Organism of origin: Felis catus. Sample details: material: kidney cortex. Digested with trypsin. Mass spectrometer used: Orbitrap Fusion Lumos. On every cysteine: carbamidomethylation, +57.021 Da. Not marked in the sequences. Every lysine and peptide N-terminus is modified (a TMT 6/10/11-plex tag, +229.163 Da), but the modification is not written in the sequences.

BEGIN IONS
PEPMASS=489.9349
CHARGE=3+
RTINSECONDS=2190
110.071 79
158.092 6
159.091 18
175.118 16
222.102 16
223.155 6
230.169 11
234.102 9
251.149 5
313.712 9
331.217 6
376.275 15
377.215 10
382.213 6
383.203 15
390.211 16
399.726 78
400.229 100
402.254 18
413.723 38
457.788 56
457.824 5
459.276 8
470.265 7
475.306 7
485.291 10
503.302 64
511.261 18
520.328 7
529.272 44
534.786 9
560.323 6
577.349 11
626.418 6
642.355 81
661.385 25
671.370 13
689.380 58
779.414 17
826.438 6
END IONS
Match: TATWHLEPAGR
Estimated confidence: secure, 99%
Modified residues: only the fixed ones
Error: -0.3 ppm
Share of listed intensity explained: 74%
Cleavages seen: 8 of 10
Ion assignments:
110.071 Imm-H
158.092 y1-NH3
159.091 Imm-W
175.118 y1
223.155 internal-HL-CO
230.169 tag ion
251.149 internal-HL
331.217 b1
383.203 y4-NH3
390.211 y7++
400.229 y4
402.254 b2
413.723 b5++
470.265 b6++
475.306 a3
485.291 b3-H2O
503.302 b3
511.261 y5-H2O
529.272 y5
534.786 b7++
642.355 y6
661.385 a4
671.370 b4-H2O
689.380 b4
779.414 y7
826.438 b5